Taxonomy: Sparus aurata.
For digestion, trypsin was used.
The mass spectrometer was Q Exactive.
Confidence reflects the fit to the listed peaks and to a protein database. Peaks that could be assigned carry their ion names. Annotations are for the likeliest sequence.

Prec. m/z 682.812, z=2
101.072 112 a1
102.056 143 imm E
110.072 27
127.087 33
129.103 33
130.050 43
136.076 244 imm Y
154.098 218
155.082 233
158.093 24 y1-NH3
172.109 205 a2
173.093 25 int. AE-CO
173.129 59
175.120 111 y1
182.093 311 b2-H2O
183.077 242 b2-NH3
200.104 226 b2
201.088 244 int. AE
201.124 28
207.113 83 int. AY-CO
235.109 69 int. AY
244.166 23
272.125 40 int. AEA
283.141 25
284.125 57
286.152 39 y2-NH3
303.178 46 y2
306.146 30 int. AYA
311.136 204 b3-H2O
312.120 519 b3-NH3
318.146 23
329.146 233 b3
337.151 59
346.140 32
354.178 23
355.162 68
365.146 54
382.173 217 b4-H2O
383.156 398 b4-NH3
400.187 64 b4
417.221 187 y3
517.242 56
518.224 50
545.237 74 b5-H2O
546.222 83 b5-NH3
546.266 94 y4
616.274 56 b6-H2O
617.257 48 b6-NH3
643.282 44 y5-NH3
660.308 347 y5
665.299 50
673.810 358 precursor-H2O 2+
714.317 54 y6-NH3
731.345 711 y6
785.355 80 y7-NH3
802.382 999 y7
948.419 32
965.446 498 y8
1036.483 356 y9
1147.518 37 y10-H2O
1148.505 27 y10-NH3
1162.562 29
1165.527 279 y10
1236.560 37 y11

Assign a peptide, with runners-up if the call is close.
QAEAYAANENQR
Match probability: 99%